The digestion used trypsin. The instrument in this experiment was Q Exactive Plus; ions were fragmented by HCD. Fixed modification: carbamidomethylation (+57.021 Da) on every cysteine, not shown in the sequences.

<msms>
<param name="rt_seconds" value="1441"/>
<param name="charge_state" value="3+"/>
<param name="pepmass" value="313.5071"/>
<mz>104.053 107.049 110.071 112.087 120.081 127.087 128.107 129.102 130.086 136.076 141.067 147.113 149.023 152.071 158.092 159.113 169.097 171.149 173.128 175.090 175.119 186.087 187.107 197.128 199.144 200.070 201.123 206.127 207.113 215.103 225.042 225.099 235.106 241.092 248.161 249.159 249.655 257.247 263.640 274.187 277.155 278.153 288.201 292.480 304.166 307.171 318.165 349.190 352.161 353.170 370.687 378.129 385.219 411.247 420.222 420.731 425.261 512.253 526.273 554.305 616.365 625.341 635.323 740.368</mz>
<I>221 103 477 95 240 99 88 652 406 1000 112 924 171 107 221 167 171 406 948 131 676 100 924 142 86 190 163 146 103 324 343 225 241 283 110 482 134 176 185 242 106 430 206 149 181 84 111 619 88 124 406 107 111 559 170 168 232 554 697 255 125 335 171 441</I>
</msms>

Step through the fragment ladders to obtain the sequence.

With a charge of 3+, the precursor at m/z 313.5071 amounts to 937.499 Da as a neutral molecule.

The y series goes from the C-terminus, and its starting value is water plus a proton (19.018):
y1 175.119: +156.101 = R
y2 274.187: +99.068 = V
y3 411.247: +137.060 = H
y4 526.273: +115.026 = D
y5 625.341: +99.068 = V
y6 740.368: +115.027 = D
From the last y ion up to MH+: 198.14 = a gap consistent with V + V

Combined: (198.14 Da)DVDHVR. These steps give only the mass of each gap.

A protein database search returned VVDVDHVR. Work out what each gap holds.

The gap of 198.14 is VV, calculated 198.137.
The peptide's calculated mass is 937.498 Da.

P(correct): 99%
Fragment assignments: {"y1+ +R": 175.119, "y2+ +V": 274.187, "y3+ +H": 411.247, "y3++": 206.127, "y4+ +D": 526.273, "y4++": 263.640, "y5+ +V": 625.341, "y6+ +D": 740.368, "y6++": 370.687, "y7++ +V": 420.222, "b2+ +VV": 199.144, "y1-NH3+": 158.092, "y5-H2O++": 304.166, "a2+": 171.149, "internal VDH": 352.161, "imm. H": 110.071, "imm. R-NH3": 112.087}